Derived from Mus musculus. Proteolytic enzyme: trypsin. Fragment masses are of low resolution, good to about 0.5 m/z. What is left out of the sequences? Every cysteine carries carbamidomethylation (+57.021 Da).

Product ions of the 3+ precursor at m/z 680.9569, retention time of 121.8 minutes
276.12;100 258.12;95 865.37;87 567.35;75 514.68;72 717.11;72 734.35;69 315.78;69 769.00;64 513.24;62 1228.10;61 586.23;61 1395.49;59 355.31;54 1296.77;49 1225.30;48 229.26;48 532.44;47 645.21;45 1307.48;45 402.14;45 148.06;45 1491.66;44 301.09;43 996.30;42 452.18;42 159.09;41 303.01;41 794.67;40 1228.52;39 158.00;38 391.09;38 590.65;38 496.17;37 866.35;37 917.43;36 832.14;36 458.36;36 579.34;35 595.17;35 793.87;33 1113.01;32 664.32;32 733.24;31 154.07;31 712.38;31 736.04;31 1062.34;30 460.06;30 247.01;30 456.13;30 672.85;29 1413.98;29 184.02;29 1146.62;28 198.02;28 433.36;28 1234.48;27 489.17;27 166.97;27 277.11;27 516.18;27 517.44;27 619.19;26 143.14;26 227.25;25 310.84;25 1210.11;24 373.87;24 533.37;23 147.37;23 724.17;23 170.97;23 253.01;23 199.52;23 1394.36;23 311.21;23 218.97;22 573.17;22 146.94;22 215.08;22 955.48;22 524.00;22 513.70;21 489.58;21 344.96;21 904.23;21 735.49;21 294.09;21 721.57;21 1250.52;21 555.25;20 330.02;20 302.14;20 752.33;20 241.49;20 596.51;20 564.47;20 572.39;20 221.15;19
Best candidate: GTCTLPSVNDMMDDIDEK
Confidence in the match: high
Modified residues: only the fixed ones
Theoretical neutral mass: 2039.8486 Da
Matched intensity: 17%
Bond coverage: 9 of 17
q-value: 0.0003
Protein's organism: Mus musculus
Peak labels: 146.94 [y1], 159.09 [b2], 276.12 [y2], 391.09 [y3], 433.36 [y7²⁺], 619.19 [y5], 734.35 [y6], 735.49 [y6 iso1], 865.37 [y7], 866.35 [y7 iso1], 996.30 [y8], 1225.30 [y10], 1307.48 [b12]